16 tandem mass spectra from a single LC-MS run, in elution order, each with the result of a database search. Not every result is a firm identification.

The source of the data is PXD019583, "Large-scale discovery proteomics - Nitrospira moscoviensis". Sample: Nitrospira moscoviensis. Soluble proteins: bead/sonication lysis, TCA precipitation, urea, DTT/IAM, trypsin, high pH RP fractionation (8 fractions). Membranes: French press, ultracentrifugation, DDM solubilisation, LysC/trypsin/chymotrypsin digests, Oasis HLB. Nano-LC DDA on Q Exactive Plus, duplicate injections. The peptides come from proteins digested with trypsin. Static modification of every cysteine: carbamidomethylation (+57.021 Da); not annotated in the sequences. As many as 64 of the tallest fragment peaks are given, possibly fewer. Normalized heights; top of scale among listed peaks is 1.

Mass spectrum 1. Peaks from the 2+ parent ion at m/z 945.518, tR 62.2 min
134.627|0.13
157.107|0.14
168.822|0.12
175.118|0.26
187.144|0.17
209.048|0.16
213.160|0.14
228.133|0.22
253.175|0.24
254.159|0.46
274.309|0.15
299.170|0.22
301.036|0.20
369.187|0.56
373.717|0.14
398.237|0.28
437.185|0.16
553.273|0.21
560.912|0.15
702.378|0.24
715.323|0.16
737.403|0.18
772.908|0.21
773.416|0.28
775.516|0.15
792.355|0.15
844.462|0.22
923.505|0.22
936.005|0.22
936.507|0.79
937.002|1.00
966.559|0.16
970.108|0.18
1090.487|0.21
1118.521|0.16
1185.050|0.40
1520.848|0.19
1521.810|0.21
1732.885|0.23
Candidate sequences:
1) RPDLLQAEQTLHAAVAR as its M+1 isotope (leaning)
Interpreted peaks:
  937.002 precursor-NH3++ 13C
  936.507 precursor-NH3++
  369.187 b3
  254.159 b2
  773.416 b14++ 13C
  175.118 y1
  923.505 b8
  936.005 precursor-H2O++
  772.908 b14++
  1520.848 y14
  737.403 b13++
  966.559 y9
  157.107 y1-H2O

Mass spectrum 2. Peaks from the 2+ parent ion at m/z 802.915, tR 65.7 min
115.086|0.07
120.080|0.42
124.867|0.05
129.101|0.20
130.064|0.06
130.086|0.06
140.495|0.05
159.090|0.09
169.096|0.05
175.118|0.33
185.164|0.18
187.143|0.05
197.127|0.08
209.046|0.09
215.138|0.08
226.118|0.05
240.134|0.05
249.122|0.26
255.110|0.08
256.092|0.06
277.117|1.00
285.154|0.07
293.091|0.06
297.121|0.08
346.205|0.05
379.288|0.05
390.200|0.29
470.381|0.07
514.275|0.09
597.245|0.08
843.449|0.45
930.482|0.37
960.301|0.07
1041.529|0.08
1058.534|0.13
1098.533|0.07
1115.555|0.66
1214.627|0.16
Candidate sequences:
1) FELVGQSPAMQQLR as its M+1 isotope (confident)
Molecular formula: C70H114N20O21S; Share of listed intensity explained: 69%; Bond coverage: 7 of 13; From protein: Nitrogen assimilation regulatory protein NtrX (ntrX, A0A0K2G9K9)
Interpreted peaks:
  277.117 b2
  1115.555 y10
  843.449 y7
  120.080 immonium F
  930.482 y8
  175.118 y1
  390.200 b3
  249.122 a2
  1214.627 y11
  1058.534 y9
  285.154 int. VGQ
  1098.533 y10-NH3
  169.096 int. PA

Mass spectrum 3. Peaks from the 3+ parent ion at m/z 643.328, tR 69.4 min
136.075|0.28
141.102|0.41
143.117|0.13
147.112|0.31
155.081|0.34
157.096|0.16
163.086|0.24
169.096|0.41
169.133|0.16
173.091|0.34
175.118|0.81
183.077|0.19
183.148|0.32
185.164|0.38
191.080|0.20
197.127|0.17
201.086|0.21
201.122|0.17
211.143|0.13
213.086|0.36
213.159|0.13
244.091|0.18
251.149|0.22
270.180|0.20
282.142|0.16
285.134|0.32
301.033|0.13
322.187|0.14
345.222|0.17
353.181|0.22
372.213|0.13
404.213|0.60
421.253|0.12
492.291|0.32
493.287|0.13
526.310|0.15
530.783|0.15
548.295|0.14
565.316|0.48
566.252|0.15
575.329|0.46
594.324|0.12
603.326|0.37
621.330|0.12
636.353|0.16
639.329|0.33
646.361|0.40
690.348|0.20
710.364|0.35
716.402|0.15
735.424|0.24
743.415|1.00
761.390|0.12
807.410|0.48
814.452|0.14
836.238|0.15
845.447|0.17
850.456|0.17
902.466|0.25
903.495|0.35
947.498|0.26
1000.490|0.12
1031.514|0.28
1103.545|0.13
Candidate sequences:
1) EAVALHLEGEAPAM[Oxidation]FGLR as its M+1 isotope (fairly confident)
Molecular formula: C85H135N23O26S; Share of listed intensity explained: 48%; Bond coverage: 8 of 17; From protein: HicB-like antitoxin of toxin-antitoxin system domain-containing protein (NITMOv2_4787, A0A0K2GJM5)
Interpreted peaks:
  743.415 y7-CH4SO
  175.118 y1
  404.213 y7++
  807.410 y7
  575.329 y5-CH4SO
  646.361 y6-CH4SO
  603.326 b6-H2O
  710.364 y6
  173.091 a2
  639.329 y5
  492.291 y4
  1031.514 b10-H2O
  902.466 b9-H2O
  353.181 b4-H2O
  201.086 b2
  183.077 b2-H2O
  845.447 b8-H2O
  345.222 y3
  282.142 b3-H2O
  716.402 b7-H2O
  322.187 int. ALH
  814.452 y8-CH4SO
  372.213 y7-CH4SO++
  421.253 int. VALH
  621.330 b6

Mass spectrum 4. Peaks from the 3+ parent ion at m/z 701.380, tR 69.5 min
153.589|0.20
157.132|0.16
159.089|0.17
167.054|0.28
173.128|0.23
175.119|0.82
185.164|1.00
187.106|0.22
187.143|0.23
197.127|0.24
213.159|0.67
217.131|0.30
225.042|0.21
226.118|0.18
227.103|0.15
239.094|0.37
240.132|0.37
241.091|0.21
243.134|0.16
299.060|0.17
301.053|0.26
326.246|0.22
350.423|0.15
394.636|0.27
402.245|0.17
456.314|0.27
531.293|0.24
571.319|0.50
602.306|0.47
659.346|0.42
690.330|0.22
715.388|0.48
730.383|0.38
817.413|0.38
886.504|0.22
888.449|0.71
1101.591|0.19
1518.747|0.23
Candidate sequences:
1) LVLEKPFGTDLASAQELNR as its M+1 isotope (confident)
Molecular formula: C93H153N25O30; Share of listed intensity explained: 44%; Bond coverage: 10 of 18; From protein: Glucose-6-phosphate 1-dehydrogenase (zwf4, A0A0K2GH66)
Interpreted peaks:
  185.164 a2
  175.119 y1
  888.449 y8
  213.159 b2
  659.346 y5
  817.413 y7
  730.383 y6
  531.293 y4
  1518.747 y14
  326.246 b3
  402.245 y3
  243.134 int. LE

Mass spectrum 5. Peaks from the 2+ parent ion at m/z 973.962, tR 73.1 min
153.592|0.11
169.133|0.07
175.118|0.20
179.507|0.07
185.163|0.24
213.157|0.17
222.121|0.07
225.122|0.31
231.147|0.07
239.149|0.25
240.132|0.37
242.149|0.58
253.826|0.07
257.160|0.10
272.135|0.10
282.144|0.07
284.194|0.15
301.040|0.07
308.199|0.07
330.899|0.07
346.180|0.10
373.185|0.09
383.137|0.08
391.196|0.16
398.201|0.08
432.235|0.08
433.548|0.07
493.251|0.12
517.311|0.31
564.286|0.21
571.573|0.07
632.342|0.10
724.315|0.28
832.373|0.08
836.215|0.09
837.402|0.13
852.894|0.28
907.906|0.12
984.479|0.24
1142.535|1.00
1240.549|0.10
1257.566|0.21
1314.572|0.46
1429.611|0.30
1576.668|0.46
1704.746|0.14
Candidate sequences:
1) IQKFDGN[Deamidated]GTFLCAFGNR as its M+1 isotope (fairly confident)
Molecular formula: C86H128N24O26S; Share of listed intensity explained: 70%; Bond coverage: 13 of 16; From protein: Putative NHL repeat protein (NITMOv2_1342, A0A0K2G9Z7)
Interpreted peaks:
  1142.535 y10
  242.149 b2
  1314.572 y12
  1576.668 y14
  225.122 b2-NH3
  517.311 b4
  1429.611 y13
  724.315 y6
  852.894 y15++
  984.479 y8
  564.286 y5
  1257.566 y11
  175.118 y1
  391.196 int. KFD
  1704.746 y15
  837.402 y7
  907.906 y16-H2O++
  493.251 y4
  346.180 y3
  1240.549 y11-NH3
  632.342 b5
  257.160 int. QK
  272.135 y2-NH3

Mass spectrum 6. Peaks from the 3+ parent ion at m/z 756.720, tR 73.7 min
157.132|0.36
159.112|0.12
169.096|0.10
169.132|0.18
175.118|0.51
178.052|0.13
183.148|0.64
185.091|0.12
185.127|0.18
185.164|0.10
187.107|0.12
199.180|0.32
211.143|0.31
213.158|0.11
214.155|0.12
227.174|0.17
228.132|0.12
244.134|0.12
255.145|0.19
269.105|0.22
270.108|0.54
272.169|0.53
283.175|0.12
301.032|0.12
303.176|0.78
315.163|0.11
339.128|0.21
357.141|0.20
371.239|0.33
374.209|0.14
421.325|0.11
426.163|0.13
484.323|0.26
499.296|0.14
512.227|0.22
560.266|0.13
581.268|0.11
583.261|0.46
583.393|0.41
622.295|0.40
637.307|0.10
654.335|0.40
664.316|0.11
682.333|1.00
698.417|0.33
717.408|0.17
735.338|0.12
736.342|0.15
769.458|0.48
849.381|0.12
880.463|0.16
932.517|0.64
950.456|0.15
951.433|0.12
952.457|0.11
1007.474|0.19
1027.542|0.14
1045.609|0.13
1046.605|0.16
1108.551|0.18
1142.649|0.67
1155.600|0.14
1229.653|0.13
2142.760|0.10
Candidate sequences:
1) MHSGVAVPGDSSPLYADVLVPR as its M+1 isotope (confident)
Molecular formula: C100H159N27O31S; Share of listed intensity explained: 62%; Bond coverage: 15 of 21; From protein: Probable replication restart protein PriA (priA, A0A0K2G6Q3)
Interpreted peaks:
  682.333 b7
  1142.649 y10
  183.148 int. PL-CO
  932.517 y8
  270.108 int. PGD
  272.169 y2
  175.118 y1
  769.458 y7
  583.261 b6
  583.393 y5
  654.335 a7
  371.239 y3
  698.417 y6
  211.143 int. PL
  484.323 y4
  512.227 b5
  269.105 b2
  357.141 int. PGDS
  255.145 y2-NH3
  1046.605 y9 13C
  374.209 int. PLY
  1045.609 y9
  560.266 int. PLYAD
  228.132 int. GVA
  951.433 b10
  185.091 int. SP
  664.316 b7-H2O
  315.163 int. SGVA
  213.158 int. VL
  185.164 int. VL-CO

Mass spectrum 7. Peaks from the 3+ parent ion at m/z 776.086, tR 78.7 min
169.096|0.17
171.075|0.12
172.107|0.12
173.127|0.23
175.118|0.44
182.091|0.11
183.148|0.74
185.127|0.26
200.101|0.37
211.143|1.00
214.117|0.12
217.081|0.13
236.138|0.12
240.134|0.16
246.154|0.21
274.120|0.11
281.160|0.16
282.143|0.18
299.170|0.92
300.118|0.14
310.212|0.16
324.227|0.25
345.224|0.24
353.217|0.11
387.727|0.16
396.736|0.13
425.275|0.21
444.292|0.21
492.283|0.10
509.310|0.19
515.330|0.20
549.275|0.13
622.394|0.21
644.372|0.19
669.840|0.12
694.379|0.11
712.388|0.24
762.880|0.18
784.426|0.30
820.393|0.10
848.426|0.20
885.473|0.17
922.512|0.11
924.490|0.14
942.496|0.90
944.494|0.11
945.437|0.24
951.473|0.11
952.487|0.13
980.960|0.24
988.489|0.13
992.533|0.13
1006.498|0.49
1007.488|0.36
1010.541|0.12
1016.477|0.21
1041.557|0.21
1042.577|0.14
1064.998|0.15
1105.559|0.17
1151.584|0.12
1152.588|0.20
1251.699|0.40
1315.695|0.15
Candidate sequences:
1) QAVPLITSEAPLVGTGM[Oxidation]EAVVAR as its M+1 isotope (confident)
Molecular formula: C101H173N27O33S; Share of listed intensity explained: 52%; Bond coverage: 14 of 22; From protein: DNA-directed RNA polymerase subunit beta (rpoB, A0A0K2GAJ6)
Interpreted peaks:
  299.170 b3
  942.496 y10-CH4SO
  1006.498 y10
  175.118 y1
  1251.699 y13-CH4SO
  200.101 b2
  784.426 y8-CH4SO
  324.227 int. PLI
  345.224 y3
  425.275 int. PLIT
  622.394 b6
  444.292 y4
  246.154 y2
  515.330 y5
  848.426 y8
  509.310 b5
  644.372 y6
  282.143 b3-NH3
  885.473 y9-CH4SO
  1105.559 y11
  281.160 b3-H2O
  310.212 int. VPL
  1315.695 y13
  992.533 b10-H2O
  988.489 y10-H2O
  172.107 a2
  1010.541 b10
  182.091 b2-H2O
  492.283 b5-NH3

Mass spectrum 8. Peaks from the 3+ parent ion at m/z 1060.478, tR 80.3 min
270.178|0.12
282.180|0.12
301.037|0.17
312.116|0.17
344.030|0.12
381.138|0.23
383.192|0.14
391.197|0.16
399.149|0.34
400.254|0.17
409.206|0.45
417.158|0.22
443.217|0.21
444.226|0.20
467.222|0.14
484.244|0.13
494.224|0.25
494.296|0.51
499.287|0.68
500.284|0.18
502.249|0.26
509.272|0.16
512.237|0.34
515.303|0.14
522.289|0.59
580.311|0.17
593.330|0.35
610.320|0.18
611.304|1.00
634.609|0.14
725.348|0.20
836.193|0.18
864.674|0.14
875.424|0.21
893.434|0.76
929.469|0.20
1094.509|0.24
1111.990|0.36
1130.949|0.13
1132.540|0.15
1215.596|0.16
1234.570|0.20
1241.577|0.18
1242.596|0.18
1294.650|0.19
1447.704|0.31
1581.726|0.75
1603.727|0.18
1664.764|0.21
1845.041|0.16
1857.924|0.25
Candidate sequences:
1) EAESILAQNPSYFM[Oxidation]PDQFSNPANPAMHR as its M+1 isotope (leaning)
2) EAESILAQN[Deamidated]PSYFM[Oxidation]PDQFSNPANPAMHR (doubtful)
The 1 Da shift has two readings: isotope or deamidation.
From protein: cysteine synthase (cysK, A0A0K2GDY0)
Interpreted peaks, taking the likeliest candidate:
  611.304 y5
  893.434 y8
  1581.726 y14
  1111.990 y19++
  512.237 b5-H2O
  399.149 b4-H2O
  1094.509 y10
  417.158 b4
  443.217 y3
  725.348 y6
  1241.577 y11
  312.116 b3-H2O

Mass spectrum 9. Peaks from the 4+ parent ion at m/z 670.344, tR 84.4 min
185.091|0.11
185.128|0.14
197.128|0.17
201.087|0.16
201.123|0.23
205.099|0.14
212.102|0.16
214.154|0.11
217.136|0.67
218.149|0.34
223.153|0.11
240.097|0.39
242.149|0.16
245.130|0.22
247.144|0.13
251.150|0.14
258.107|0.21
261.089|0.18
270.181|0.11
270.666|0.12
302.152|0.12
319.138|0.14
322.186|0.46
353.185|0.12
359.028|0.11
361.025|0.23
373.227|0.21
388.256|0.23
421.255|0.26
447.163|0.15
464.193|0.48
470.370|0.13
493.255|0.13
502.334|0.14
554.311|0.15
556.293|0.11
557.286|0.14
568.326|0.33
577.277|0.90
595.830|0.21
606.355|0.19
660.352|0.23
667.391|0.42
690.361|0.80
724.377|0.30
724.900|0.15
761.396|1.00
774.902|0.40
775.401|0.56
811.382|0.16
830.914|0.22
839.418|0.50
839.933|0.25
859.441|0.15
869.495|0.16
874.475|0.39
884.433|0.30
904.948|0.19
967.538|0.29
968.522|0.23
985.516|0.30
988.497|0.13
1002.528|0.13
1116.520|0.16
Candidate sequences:
1) IAHVFVTTMETQEAEREVFAGLAK as its M+1 isotope (confident)
Molecular formula: C119H189N31O37S; Share of listed intensity explained: 35%; Bond coverage: 14 of 23; From protein: Ribosome-binding factor A (rbfA, A0A0K2GIT8)
Interpreted peaks:
  775.401 y14++ 13C
  839.418 y15++
  322.186 b3
  667.391 b6
  774.902 y14++
  218.149 y2
  568.326 b5
  724.377 y13++
  421.255 b4
  388.256 y4
  660.352 y12++
  201.123 y2-NH3
  830.914 y15-NH3++
  595.830 y11++
  606.355 y6
  904.948 y16++
  869.495 b8
  242.149 int. AGL
  185.128 b2
  556.293 b10-H2O++

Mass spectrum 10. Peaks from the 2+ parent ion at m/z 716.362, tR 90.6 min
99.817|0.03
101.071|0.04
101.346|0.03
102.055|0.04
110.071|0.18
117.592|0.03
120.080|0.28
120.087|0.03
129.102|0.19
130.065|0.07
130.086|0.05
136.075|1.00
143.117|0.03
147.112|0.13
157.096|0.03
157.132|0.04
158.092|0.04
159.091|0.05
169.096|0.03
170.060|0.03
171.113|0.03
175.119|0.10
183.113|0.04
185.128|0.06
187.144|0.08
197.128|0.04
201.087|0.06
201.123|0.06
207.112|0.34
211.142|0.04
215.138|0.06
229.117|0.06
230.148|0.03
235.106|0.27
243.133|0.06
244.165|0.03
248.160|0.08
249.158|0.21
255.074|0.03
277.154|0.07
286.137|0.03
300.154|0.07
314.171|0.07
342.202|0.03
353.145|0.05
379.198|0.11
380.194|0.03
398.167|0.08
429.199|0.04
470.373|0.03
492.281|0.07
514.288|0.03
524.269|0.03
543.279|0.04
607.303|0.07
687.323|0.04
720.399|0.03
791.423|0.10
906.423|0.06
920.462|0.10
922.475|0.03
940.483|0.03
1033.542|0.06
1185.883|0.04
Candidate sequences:
1) AYYLEALDLMTK as its M+1 isotope (confident)
Molecular formula: C66H103N13O20S; Share of listed intensity explained: 67%; Bond coverage: 10 of 11; From protein: Uncharacterized protein (NITMOv2_1320, A0A0K2G9X2)
Interpreted peaks:
  136.075 immonium Y
  207.112 a2
  235.106 b2
  249.158 int. YL-CO
  129.102 y1-H2O
  147.112 y1
  379.198 y3
  920.462 y8
  791.423 y7
  248.160 y2
  398.167 b3
  277.154 int. YL
  314.171 int. LEA
  607.303 y5
  492.281 y4
  300.154 int. ALD
  201.123 int. LD-CO
  243.133 int. LE
  1033.542 y9
  215.138 int. LE-CO
  185.128 int. AL
  229.117 int. LD
  201.087 int. EA
  130.086 y1-NH3
  102.055 immonium E
  157.132 int. AL-CO
  342.202 int. LDL
  720.399 y6
  230.148 y2-H2O

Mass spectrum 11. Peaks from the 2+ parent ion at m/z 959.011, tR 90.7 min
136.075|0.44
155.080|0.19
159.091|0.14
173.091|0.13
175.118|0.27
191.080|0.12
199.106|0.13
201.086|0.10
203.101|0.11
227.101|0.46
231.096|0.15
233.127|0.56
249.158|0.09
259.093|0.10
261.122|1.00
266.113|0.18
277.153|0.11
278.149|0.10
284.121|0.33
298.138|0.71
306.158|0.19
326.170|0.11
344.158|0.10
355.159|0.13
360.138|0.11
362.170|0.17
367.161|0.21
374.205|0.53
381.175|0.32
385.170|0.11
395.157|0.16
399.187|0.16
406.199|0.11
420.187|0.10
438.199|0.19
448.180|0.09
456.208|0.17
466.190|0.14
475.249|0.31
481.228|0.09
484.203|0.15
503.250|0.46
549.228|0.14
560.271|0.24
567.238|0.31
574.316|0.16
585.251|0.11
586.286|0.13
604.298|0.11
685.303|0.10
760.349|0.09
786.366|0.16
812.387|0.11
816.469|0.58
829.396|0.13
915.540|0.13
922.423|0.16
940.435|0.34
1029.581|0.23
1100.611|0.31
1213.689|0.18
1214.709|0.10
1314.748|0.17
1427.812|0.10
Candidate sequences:
1) TEEELTLANVPFGVGIAR as its M+1 isotope (confident)
Molecular formula: C85H138N22O28; Share of listed intensity explained: 17%; Bond coverage: 9 of 17; From protein: Soluble pyridine nucleotide transhydrogenase (sthA, A0A0K2G993)
Interpreted peaks:
  816.469 y8
  1100.611 y11
  175.118 y1
  1029.581 y10
  1213.689 y12
  1314.748 y13
  231.096 b2
  915.540 y9
  203.101 a2
  360.138 b3
  685.303 b6-H2O

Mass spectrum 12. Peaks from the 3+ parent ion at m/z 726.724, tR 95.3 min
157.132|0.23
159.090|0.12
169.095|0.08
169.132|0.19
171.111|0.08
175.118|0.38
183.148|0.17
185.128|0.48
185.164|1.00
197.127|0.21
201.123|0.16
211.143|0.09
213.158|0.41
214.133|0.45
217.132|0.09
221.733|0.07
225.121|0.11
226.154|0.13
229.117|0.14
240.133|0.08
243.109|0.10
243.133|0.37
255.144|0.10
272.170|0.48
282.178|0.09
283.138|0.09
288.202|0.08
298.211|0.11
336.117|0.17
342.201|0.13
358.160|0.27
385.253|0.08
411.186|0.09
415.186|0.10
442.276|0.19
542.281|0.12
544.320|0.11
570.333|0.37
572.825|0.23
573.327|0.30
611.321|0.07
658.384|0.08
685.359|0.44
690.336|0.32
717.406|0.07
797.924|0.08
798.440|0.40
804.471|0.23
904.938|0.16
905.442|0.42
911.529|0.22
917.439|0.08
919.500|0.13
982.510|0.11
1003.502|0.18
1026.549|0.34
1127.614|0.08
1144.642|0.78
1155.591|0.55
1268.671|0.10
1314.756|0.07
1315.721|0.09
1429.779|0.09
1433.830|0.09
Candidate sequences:
1) LVELEYDGLPKDFLQQLR as its M+2 isotope (confident)
Molecular formula: C100H158N24O30; Share of listed intensity explained: 32%; Bond coverage: 10 of 17; From protein: Putative Peptidase M16 (NITMOv2_4602, A0A0K2GJE6)
Interpreted peaks:
  185.164 a2
  1144.642 y9
  213.158 b2
  175.118 y1
  573.327 y9++ 13C
  572.825 y9++
  804.471 y6
  336.117 int. YDG
  919.500 y7
  342.201 b3
  544.320 y4
  982.510 y16++
  1429.779 y12
  288.202 y2
  1127.614 y9-NH3
  1314.756 y11

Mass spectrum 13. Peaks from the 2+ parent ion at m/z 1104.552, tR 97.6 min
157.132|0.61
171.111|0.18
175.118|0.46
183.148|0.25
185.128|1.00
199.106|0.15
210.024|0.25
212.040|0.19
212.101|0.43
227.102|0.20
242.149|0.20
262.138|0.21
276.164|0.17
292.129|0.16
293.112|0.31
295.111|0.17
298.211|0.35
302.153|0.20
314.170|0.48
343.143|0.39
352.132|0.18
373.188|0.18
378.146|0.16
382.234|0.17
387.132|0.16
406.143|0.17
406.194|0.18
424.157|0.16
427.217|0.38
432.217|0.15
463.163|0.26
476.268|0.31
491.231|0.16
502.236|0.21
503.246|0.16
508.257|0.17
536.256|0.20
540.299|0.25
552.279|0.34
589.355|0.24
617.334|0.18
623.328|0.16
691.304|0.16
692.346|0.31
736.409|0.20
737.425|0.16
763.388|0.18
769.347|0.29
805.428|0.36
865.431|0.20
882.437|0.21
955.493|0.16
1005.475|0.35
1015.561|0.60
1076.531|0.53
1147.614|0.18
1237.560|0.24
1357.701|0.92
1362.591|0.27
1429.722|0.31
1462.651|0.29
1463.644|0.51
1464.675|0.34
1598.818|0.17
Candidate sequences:
1) ALEYMGLAPNMPITDITIDK as its M+2 isotope (fairly confident)
Molecular formula: C98H160N22O31S2; Share of listed intensity explained: 40%; Bond coverage: 10 of 19; From protein: 3-isopropylmalate dehydratase large subunit (leuC, A0A0K2GK01)
Interpreted peaks:
  185.128 b2
  1357.701 y12
  157.132 a2
  1015.561 y9
  314.170 b3
  343.143 int. PNM
  427.217 int. PITD
  805.428 y7
  476.268 y4
  540.299 int. PITDI
  589.355 y5
  262.138 y2
  302.153 int. MGL
  242.149 int. GLA
  865.431 y16++
  406.194 int. LEY
  352.132 int. YMG
  373.188 int. MGLA
  1598.818 y15

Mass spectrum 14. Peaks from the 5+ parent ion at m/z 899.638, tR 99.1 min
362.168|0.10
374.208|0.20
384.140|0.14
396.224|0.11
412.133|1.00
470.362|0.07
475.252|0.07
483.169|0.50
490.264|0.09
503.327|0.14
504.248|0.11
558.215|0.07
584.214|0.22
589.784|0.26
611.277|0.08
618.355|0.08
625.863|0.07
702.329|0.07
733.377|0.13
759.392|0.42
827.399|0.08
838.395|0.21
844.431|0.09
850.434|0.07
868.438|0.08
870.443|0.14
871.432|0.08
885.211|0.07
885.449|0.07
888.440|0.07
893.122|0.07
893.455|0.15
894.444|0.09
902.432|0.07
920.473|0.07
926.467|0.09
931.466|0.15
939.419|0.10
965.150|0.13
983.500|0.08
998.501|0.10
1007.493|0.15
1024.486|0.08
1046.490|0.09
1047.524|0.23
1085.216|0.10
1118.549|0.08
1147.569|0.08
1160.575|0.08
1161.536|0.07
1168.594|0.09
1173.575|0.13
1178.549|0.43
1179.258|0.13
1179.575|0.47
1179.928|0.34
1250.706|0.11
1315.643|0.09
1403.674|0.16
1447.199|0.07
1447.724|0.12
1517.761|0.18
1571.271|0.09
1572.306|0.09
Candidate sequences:
1) EGPEATPYLPNAIFTTN[Deamidated]PFVRPDDYGIPITAQHHDDKTVR (tentative)
2) EGPEATPYLPN[Deamidated]AIFTTNPFVRPDDYGIPITAQHHDDKTVR (doubtful)
Same sequence; the site is what is uncertain.
Interpreted peaks, taking the likeliest candidate:
  1179.575 y31+++
  759.392 y13++
  374.208 int. PYL
  1517.761 y13
  1403.674 y12-NH3
  893.455 y23+++ 13C
  1007.493 y8
  931.466 y24+++
  870.443 y7
  503.327 y4
  733.377 y6
  965.150 y25+++
  504.248 y8++
  396.224 int. LPNA
  362.168 int. TPY
  1571.271 y27++
  844.431 y15++
  983.500 y17++
  1118.549 y9-NH3
  618.355 y5
  475.252 int. TPYL
  1447.199 y25++
  893.122 y23+++

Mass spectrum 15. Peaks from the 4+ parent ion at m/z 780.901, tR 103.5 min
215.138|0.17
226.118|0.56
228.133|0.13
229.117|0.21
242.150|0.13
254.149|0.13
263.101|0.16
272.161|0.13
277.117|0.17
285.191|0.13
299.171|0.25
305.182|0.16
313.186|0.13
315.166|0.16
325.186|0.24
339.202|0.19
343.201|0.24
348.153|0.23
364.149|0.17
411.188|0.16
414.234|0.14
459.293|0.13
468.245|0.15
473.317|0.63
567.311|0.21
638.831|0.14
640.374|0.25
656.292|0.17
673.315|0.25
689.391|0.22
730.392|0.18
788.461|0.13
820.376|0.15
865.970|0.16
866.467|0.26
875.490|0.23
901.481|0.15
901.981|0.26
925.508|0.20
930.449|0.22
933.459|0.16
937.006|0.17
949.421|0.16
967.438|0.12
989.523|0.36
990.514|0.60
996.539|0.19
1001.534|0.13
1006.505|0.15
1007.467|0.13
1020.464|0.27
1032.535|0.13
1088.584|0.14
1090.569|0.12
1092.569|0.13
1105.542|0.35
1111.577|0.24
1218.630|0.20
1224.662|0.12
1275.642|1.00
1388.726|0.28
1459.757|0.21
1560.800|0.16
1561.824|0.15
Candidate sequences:
1) SNLDSGVFEAVQAAGITALGLDDSVTDGIRK as its M+1 isotope (confident)
Molecular formula: C133H219N37O49; Share of listed intensity explained: 58%; Bond coverage: 19 of 30; From protein: Aminotransferase (dapL, A0A0K2G7A0)
Interpreted peaks:
  1275.642 y12
  473.317 y4
  990.514 y9
  1105.542 y10
  1388.726 y13
  1020.464 b10
  866.467 y17++ 13C
  901.981 y18++ 13C
  299.171 int. AVQ
  673.315 b7
  875.490 y8
  348.153 int. FEA
  689.391 y6
  1459.757 y14
  229.117 int. LD
  1218.630 y11
  730.392 y14++
  277.117 int. FE
  215.138 int. IT
  937.006 y19++
  656.292 b7-NH3
  1560.800 y15
  949.421 b9
  865.970 y17++
  315.166 b3
  901.481 y18++
  820.376 b8
  242.150 int. AGI
  254.149 int. GIT-H2O
  788.461 y7
  228.133 int. NL
  313.186 int. AAGI
  272.161 int. GIT

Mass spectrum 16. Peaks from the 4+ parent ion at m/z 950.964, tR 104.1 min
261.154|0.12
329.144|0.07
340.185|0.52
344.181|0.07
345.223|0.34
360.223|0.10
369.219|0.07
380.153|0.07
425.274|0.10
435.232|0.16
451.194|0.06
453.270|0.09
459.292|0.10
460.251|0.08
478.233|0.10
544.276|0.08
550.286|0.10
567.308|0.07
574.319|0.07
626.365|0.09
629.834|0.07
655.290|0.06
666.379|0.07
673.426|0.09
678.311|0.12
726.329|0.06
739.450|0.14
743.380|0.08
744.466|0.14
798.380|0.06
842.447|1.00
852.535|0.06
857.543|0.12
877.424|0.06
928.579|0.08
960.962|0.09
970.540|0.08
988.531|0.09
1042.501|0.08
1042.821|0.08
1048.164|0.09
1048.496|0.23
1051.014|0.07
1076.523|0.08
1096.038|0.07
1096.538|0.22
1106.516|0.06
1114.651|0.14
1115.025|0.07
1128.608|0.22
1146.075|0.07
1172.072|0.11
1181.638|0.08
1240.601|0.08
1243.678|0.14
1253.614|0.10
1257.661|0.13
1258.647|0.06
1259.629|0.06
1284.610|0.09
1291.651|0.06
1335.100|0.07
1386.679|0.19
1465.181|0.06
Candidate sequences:
1) GFPELINVDFTSHLEEQLDEVEEGTKPWVDAVR as its M+2 isotope (leaning)
2) GFPELIN[Deamidated]VDFTSHLEEQLDEVEEGTKPWVDAVR as its M+1 isotope (doubtful)
The 1 Da shift has two readings: isotope or deamidation.
From protein: DNA topoisomerase 1 (topA, A0A0K2G8P4)
Interpreted peaks, taking the likeliest candidate:
  842.447 y7
  340.185 int. PEL
  345.223 y3
  1048.496 y27+++ 13C
  1128.608 y10
  1386.679 y12
  1257.661 y11
  1048.164 y27+++
  453.270 int. PELI
  970.540 y8
  743.380 y13++
  1240.601 y11-NH3
  544.276 b5
  460.251 y4
  329.144 int. NVD
  567.308 int. PELIN
  1115.025 y19++
  666.379 int. PELINV
  1106.516 y19-NH3++
  1465.181 y25++